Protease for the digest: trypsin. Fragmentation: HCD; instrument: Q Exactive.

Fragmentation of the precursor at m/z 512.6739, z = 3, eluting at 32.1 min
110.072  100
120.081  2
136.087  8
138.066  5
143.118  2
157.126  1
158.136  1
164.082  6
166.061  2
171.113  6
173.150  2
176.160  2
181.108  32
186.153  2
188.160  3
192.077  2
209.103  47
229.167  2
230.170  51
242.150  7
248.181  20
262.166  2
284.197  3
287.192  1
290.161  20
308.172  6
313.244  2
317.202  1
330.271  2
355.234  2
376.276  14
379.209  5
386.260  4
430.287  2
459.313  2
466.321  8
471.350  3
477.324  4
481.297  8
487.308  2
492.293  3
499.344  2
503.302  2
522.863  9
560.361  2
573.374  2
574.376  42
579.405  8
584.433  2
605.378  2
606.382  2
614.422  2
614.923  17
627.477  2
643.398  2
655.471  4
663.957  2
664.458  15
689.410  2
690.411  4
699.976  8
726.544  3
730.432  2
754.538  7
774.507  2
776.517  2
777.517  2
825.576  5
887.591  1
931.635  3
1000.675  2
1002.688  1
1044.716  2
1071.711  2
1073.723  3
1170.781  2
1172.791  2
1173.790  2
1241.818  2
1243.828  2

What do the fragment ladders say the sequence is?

The 3+ precursor at m/z 512.6739 corresponds to a neutral mass of 1535.000 Da.

The y-ion series, read from the C-terminus, with a start of 19.018 (water plus a proton):
y1 376.276: +357.258 = K(+229.16)
y2 477.324: +101.048 = T
y3 574.376: +97.052 = P
y4 931.635: +357.259 = K(+229.16)
y5 1044.716: +113.081 = L/I
Spacing between the final y ion and MH+: 491.29 = a gap of unknown composition

Start at 1.007 (a proton) and follow the b series from the N-terminus:
b2 209.103: +208.096 = tentatively A + H, order unknown
b3 308.172: +99.069 = V
b4 379.209: +71.037 = A
b5 492.293: +113.084 = L/I
b6 605.378: +113.085 = L/I

These singly charged ions give only part of the sequence: {208.096}VALLK[TMT6plex]PTK[TMT6plex]. Mass does not tell L from I, so L stands for either.

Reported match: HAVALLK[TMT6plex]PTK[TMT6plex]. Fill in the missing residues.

Gap 208.096 -> HA (208.096)
The whole peptide comes to 1534.996 Da, against 1535.000 measured.

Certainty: confident, 99%
Peak labels:
110.072	imm(H)
143.118	internal AV-CO
171.113	internal AV
181.108	a2
209.103	b2
230.170	whole tag
242.150	internal AVA
284.197	internal VAL
290.161	b3-H2O
308.172	b3
355.234	internal AVAL
376.276	y1
379.209	b4
459.313	y2-H2O
466.321	y4²⁺
471.350	internal LK[TMT6plex]
477.324	y2
492.293	b5
522.863	y5²⁺
574.376	y3
579.405	y6²⁺
584.433	internal LLK[TMT6plex]
605.378	b6
614.923	y7²⁺
655.471	internal ALLK[TMT6plex]
664.458	y8²⁺
699.976	y9²⁺
931.635	y4
1044.716	y5